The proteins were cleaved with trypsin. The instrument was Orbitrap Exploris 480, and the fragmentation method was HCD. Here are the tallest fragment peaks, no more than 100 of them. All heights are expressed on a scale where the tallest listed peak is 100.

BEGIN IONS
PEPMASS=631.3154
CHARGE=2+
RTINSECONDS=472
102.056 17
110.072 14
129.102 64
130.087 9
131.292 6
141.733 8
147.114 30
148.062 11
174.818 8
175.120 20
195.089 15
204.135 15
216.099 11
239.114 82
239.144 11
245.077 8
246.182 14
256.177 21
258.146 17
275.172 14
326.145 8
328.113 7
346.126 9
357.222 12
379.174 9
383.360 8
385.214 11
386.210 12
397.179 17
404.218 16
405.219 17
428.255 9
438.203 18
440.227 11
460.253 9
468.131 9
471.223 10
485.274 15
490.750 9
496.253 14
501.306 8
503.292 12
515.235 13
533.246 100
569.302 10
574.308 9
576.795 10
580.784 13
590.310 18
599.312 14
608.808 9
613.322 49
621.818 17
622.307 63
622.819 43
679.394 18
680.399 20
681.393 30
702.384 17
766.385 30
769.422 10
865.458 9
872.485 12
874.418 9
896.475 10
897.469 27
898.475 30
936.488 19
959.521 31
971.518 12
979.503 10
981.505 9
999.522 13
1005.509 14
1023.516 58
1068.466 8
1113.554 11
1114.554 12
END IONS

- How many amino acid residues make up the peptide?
  Residues: 13.

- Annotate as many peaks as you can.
  110.072 [Imm-H]; 129.102 [y1-18]; 130.087 [y1-17]; 147.114 [y1]; 204.135 [y2]; 239.114 [b2]; 258.146 [int SAV]; 326.145 [b3]; 379.174 [b4-18]; 397.179 [b4]; 438.203 [y4]; 496.253 [b5]; 580.784 [y12^2]; 622.307 [precursor-18^2]; 702.384 [y8-64]; 766.385 [y8]; 865.458 [y9]; 872.485 [y10-64]; 936.488 [y10]; 959.521 [y11-64]; 1005.509 [y11-18]; 1023.516 [y11]

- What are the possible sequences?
  THSAVGTAVSM[Oxidation]GK
Confidence: 99%